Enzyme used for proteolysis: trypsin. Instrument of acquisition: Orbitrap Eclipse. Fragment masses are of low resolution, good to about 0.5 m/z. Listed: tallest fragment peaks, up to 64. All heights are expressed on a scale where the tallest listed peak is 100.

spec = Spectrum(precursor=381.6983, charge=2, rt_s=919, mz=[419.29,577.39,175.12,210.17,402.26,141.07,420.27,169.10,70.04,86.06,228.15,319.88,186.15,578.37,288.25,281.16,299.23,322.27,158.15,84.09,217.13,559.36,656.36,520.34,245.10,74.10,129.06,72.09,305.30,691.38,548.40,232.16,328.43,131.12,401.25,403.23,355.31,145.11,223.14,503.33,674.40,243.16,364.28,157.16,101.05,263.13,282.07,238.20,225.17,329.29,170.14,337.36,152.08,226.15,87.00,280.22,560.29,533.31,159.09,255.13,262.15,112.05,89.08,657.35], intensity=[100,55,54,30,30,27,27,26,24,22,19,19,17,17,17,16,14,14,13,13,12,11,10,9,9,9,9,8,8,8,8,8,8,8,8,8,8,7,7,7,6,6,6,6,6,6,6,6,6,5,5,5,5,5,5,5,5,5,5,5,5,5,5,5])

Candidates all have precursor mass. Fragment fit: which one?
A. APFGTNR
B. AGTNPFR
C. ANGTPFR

ANGTPFR (C). Matched b and y ions by option: 3 for A, 6 for B and 8 for C.

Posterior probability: 0.99
Fragment assignments:
immonium P	70.04
y1-H2O	157.16
a2 or y1-NH3	158.15
b2-NH3	169.10
y1	175.12
b2	186.15
b3-H2O	225.17
b3	243.16
y2	322.27
y3-H2O	401.25
y3-NH3	402.26
y3-NH3 iso1	403.23
y3	419.29
y3 iso1	420.27
y4-NH3	503.33
y4	520.34
y5-H2O	559.36
y5	577.39
y5 iso1	578.37
y6-NH3	674.40
y6	691.38